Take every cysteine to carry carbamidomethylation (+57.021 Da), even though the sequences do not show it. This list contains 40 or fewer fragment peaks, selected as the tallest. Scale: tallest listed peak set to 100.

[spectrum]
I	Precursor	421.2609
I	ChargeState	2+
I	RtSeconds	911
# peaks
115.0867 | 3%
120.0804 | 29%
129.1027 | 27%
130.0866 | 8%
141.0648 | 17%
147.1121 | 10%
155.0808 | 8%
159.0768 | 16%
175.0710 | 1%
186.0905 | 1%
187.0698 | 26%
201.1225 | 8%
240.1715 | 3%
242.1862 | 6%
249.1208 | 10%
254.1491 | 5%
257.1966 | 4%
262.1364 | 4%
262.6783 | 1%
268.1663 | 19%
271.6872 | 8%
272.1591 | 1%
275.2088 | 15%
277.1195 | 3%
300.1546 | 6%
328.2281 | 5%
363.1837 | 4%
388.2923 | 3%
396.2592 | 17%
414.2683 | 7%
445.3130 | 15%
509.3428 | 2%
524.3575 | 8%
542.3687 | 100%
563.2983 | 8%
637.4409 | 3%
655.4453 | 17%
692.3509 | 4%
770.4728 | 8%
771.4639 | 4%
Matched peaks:
m/z 129.10: y1-H2O
m/z 130.09: y1-NH3
m/z 147.11: y1
m/z 155.08: PG internal
m/z 159.08: a2
m/z 187.07: b2
m/z 242.19: LK internal
m/z 257.20: y2-H2O
m/z 268.17: LPG internal
m/z 271.69: y5++
m/z 272.16: a3
m/z 275.21: y2
m/z 300.15: b3
m/z 328.23: y6++
m/z 388.29: y3
m/z 396.26: PGLK internal
m/z 445.31: y4
m/z 542.37: y5
m/z 655.45: y6
m/z 770.47: y7
First choice: ADLPGLKK
ID confidence: almost certain
Other possibilities: none close
Monoisotopic mass: 840.5069 Da; Mass error: +0.4 ppm; Cleavages seen: 7 of 7; Neutral mass: 840.507 Da; Stretches of unproven order: none

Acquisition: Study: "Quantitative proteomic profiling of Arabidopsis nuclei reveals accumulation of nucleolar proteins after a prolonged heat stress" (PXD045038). Organism: Arabidopsis thaliana. Sample details: strain: Col-0; material: seedling nuclei; time: 15-day-old seedlings; medium: MS medium with 1% sucrose; extract: nuclear protein extract. The proteins had been digested by trypsin. Mass spectrometer: Q Exactive Plus.